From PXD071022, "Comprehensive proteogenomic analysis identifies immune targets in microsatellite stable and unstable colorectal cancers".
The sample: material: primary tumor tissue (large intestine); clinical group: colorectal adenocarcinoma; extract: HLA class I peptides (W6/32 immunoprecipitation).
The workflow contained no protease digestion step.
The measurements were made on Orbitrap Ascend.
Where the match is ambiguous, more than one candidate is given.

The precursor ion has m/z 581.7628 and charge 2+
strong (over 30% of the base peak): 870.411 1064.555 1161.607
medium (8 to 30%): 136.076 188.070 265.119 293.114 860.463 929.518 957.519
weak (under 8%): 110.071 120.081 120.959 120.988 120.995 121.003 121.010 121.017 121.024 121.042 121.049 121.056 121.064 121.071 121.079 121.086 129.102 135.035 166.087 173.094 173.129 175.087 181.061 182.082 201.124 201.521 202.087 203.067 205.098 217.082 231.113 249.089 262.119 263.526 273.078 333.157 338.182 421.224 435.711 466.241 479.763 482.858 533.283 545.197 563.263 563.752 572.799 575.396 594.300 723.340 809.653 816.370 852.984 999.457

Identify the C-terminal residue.
Tyrosine (Y).

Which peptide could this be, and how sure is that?
#1 YEFEQQRY | firm, 99%

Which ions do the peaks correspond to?
y1	182.082
y2	338.182
y3	466.241
y4	594.300
y5	723.340
y6	870.411
y6²⁺	435.711
y7	999.457
b2	293.114
a2	265.119
imm. F	120.081
imm. Y	136.076

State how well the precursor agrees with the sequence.
Calculated m/z 581.7618 implies an error of +1.7 ppm.